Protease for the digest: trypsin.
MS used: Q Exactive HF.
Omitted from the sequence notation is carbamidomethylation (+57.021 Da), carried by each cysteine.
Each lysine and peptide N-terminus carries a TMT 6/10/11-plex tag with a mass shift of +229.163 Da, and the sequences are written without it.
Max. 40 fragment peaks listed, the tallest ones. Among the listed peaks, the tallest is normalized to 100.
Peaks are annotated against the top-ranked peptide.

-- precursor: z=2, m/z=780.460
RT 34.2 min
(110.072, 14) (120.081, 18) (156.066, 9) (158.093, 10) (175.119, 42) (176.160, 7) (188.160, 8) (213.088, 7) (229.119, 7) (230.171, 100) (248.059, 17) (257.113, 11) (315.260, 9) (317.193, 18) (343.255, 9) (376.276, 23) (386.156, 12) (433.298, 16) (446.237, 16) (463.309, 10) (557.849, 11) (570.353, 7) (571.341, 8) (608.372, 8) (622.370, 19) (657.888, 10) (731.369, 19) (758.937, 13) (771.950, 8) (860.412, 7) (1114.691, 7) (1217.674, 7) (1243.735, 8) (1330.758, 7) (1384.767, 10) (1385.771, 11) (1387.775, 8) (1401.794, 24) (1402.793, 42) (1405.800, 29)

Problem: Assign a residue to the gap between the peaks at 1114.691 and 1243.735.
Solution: The residue mass of glutamate (E) is 129.043, which matches the gap of 129.044.

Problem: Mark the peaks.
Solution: intact tag at 230.17, y1+ at 175.12, y7+ at 731.37, b7++ at 622.37, y3+ at 317.19, y4+ at 446.24, b6++ at 557.85, y1-NH3+ at 158.09, b8++ at 657.89, a1+ at 315.26, b1+ at 343.26, prec-NH3++ at 771.95, b7+ at 1243.74, b6+ at 1114.69, y9+ at 1217.67, y8+ at 860.41

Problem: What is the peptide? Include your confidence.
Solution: IKEGVEEAAR
P(correct): 90%

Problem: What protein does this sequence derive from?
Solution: Mitochondrial import inner membrane translocase subunit TIM44 (Timm44, O35857), residues 145 to 154.